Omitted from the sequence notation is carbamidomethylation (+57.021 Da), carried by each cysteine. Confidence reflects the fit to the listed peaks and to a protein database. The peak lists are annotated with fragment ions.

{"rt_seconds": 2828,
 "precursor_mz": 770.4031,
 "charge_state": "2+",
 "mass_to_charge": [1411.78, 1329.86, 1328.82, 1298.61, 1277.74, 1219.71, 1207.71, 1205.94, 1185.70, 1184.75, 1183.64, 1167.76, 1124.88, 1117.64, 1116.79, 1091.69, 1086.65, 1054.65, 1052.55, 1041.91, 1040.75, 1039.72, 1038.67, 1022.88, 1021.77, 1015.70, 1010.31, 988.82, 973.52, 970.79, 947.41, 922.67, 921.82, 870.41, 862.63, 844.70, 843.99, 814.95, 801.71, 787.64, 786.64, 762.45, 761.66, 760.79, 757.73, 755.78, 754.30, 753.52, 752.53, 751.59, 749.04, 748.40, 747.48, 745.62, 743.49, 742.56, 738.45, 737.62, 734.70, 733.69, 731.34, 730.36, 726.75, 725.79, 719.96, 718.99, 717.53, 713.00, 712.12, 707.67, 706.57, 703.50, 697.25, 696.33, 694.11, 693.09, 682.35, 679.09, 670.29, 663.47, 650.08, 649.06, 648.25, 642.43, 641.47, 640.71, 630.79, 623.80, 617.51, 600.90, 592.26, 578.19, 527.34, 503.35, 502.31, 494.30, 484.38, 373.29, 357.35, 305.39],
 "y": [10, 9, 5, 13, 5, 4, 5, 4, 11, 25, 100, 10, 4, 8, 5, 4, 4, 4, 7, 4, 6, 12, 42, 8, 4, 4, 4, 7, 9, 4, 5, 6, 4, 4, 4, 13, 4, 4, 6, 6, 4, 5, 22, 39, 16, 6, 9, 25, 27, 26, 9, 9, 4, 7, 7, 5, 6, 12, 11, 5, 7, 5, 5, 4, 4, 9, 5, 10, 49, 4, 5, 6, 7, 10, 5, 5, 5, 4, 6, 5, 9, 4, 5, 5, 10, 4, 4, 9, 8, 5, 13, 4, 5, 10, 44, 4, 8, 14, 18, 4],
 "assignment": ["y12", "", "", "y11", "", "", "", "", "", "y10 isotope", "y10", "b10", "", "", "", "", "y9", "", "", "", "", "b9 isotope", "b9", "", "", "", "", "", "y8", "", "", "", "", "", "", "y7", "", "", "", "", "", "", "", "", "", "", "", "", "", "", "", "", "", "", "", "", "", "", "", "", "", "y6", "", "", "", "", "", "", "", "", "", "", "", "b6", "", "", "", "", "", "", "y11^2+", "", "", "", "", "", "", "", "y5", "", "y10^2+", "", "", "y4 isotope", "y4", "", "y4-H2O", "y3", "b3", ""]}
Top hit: KLDPLENLDEPTR (prob. 99%)
Modified residues: none
Chemical formula: C66H110N18O24
Error: -1.6 ppm
Explained intensity: 38%
Bond coverage: 10 of 12
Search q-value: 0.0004
Taxon: Mus musculus
Residues whose order the peaks leave open: P11-R13

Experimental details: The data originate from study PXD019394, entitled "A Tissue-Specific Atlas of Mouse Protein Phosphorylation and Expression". The sample is from Mus musculus. The sample: run type: fraction series; material: brain; extract: whole proteome, in-gel tryptic digest; fraction: 2. Protein cleavage by trypsin. Instrument: LTQ Orbitrap; fragmentation: CID. Fragments were measured at unit resolution, so match them within 0.5 m/z.